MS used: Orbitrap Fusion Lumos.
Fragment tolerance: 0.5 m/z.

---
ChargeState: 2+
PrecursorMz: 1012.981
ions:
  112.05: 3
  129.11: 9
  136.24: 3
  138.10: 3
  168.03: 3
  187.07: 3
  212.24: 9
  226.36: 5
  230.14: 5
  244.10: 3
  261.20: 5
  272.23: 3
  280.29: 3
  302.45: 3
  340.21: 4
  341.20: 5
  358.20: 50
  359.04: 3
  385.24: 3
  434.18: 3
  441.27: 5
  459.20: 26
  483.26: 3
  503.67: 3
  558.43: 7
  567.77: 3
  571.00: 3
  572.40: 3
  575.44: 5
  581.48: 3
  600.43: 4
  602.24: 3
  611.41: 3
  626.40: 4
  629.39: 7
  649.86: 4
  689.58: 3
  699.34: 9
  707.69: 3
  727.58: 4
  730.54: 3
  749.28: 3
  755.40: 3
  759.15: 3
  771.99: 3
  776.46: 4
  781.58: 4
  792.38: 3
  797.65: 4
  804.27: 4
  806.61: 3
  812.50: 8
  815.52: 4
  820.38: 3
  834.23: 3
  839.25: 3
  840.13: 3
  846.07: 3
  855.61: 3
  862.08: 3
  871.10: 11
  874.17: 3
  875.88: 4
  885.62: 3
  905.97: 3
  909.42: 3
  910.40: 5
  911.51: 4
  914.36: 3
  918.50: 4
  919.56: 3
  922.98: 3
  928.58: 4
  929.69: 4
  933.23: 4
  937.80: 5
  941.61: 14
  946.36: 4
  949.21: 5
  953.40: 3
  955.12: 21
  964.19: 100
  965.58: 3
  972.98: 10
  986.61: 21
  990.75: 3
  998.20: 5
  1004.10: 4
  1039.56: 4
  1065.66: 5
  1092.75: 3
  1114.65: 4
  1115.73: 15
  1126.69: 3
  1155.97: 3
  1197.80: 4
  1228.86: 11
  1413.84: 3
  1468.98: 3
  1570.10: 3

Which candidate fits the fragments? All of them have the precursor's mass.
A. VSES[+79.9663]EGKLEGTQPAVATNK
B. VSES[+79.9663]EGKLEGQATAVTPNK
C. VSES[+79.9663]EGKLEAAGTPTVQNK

VSES[+79.9663]EGKLEGQATAVTPNK, option B. The number of matched b and y ions is 17 for A, 21 for B and 15 for C.

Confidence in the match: 98%
Fragment annotation:
- 964.19: parent-H3PO4²⁺
- 358.20: y3
- 459.20: y4
- 986.61: y10
- 1115.73: y11
- 941.61: b9-H3PO4
- 1228.86: y12
- 871.10: y17-H3PO4²⁺
- 699.34: b7-H3PO4
- 129.11: y1-H2O
- 812.50: b8-H3PO4
- 629.39: y6
- 910.40: b8
- 261.20: y2
- 341.20: y3-NH3
- 441.27: y4-H2O
- 340.21: y3-H2O
- 1197.80: b12-H3PO4
- 1039.56: b9
- 611.41: y6-H2O
- 483.26: b4
- 1413.84: y14
- 385.24: b4-H3PO4
- 730.54: y7
- 187.07: b2
- 359.04: y3 iso1
- 1126.69: b11-H3PO4